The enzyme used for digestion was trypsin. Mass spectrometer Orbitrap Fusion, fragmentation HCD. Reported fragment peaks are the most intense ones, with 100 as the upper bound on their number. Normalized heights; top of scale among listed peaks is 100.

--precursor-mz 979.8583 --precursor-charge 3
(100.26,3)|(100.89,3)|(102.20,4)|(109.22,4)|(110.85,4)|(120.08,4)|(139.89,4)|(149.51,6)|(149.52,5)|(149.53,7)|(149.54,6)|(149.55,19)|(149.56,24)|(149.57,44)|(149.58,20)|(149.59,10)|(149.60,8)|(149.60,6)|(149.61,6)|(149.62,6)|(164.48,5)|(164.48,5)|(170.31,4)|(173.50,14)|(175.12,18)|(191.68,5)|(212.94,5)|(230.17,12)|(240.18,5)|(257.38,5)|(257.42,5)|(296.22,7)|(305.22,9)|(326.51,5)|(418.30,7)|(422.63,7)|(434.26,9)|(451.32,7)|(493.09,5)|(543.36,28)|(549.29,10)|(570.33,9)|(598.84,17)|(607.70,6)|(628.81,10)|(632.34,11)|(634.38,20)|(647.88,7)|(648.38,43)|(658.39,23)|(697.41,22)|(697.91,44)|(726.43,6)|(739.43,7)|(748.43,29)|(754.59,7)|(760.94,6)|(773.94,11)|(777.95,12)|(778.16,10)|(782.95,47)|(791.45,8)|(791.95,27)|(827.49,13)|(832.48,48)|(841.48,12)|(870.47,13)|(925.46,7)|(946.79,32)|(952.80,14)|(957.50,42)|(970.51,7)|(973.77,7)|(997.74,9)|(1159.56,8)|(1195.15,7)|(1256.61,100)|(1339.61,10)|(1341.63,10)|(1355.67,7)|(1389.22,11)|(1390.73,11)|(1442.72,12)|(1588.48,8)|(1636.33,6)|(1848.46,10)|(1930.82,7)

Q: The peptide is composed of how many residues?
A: Length: 23 residues.

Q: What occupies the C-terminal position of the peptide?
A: Arginine, R.

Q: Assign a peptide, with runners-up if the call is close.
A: [TMTpro]-EDK[TMTpro]GTGVVTSVPSDSPDDLAALR
Conf.: high, 99%

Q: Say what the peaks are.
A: y1 = 175.12, tag ion = 305.22, b1 = 434.26, y5 = 543.36, b2 = 549.29, b5++ = 570.33, b6++ = 598.84, y12++ = 628.81, b7++ = 648.38, y6 = 658.39, b8++ = 697.91, b9-H2O++ = 739.43, b9++ = 748.43, b10-H2O++ = 782.95, b10++ = 791.95, b11-H2O++ = 832.48, b11++ = 841.48, y8 = 870.47, y9 = 957.50, y11 = 1159.56, y21++ = 1195.15, y12 = 1256.61, y13 = 1355.67, y14 = 1442.72

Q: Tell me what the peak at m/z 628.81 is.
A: m/z 628.81 is due to y12++, that is, the last 12 residues (PSDSPDDLAALR), charge 2+.

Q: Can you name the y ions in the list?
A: y1, y5, y6, y8, y9, y11, y12, y13, y14 and y21.

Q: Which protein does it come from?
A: Leucine--tRNA ligase, cytoplasmic (Lars1, Q8BMJ2), residues 384 to 406.